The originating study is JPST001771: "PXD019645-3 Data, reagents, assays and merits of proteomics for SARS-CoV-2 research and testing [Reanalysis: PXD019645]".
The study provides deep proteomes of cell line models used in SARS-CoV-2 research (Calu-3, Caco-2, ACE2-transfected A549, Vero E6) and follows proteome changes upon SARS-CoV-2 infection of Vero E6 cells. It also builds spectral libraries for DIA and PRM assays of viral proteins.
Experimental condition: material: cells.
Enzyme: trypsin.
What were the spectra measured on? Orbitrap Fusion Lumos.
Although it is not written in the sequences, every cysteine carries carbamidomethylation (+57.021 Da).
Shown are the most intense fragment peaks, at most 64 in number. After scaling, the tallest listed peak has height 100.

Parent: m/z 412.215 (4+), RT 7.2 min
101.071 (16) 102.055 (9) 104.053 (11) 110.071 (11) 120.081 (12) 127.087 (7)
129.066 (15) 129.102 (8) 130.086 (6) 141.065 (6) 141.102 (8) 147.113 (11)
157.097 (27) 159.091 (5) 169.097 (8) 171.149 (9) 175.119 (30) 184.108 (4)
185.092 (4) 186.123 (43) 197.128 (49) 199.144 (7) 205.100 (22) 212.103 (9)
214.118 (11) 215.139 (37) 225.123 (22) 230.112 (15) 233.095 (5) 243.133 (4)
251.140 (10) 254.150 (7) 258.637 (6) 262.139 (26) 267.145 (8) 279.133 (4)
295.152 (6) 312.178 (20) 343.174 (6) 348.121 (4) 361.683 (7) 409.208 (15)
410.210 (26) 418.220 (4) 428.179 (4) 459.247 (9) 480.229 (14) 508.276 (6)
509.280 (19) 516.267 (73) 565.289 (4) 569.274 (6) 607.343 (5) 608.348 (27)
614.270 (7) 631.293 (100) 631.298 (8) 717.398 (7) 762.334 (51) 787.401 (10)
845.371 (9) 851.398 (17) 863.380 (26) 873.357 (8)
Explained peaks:
ion	m/z
y(1) +R	175.12
y(2) +H	312.18
y(4) +EQ	569.27
b(3) +RAD	343.17
b(4) +H	480.23
b(6)^2+ +LE	361.68
b(7) +E	851.40
y(2)-17	295.15
immonium Q	101.07
immonium E	102.06
immonium H	110.07
Call: RADHLEELLEQHR 90%
Mods: none; Calculated mass: 1644.8332 Da; Matched intensity: 14%; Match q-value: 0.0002; Observed mass: 1644.831 Da
Likely also present: ELGATMDGFHR, charge 3, m/z 411.86; its peaks: b(2) 243.13, y(3) 459.25, y(4) 516.27, y(5) 631.29, y(6) 762.33, y(7) 863.38